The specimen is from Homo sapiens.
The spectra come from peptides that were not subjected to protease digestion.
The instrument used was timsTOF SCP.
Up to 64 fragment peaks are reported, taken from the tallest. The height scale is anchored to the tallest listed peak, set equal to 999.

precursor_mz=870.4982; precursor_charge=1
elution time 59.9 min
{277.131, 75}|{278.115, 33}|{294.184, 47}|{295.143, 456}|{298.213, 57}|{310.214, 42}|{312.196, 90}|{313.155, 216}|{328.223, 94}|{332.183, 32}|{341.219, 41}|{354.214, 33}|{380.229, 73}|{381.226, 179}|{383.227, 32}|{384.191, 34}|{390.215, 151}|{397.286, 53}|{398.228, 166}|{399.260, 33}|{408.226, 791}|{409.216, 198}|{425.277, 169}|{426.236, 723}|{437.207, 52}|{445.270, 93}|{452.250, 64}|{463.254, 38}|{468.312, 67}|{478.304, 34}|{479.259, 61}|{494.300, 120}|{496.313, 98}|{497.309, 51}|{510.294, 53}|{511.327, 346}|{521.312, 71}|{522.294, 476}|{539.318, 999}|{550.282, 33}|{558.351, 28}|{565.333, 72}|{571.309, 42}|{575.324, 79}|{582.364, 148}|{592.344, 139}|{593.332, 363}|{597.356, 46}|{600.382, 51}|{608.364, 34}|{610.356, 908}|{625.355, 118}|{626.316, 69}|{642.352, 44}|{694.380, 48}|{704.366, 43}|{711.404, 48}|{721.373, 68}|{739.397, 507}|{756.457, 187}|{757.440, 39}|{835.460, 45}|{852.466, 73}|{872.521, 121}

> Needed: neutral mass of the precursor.
869.491 Da, which is the difference m/z − 1.00728 multiplied by 1.

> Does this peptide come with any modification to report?
No, none.

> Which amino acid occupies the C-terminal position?
Residue: leucine or isoleucine (L/I).

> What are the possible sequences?
NPTLLAEL (prob. 99%)

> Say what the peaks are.
294.184 -> int(PTL-H2O), 298.213 -> int(LLA), 310.214 -> int(TLL-H2O), 312.196 -> int(PTL), 313.155 -> b3, 328.223 -> int(TLL), 332.183 -> y3, 399.260 -> int(TLLA), 408.226 -> b4-H2O, 409.216 -> b4-NH3, 425.277 -> int(PTLL), 426.236 -> b4, 445.270 -> y4, 496.313 -> int(PTLLA), 497.309 -> int(PTLLA) isotope, 511.327 -> a5, 521.312 -> b5-H2O, 522.294 -> b5-NH3, 539.318 -> b5, 558.351 -> y5, 582.364 -> a6, 592.344 -> b6-H2O, 593.332 -> b6-NH3, 610.356 -> b6, 625.355 -> int(PTLLAE), 711.404 -> a7, 721.373 -> b7-H2O, 739.397 -> b7, 756.457 -> y7, 852.466 -> prec-H2O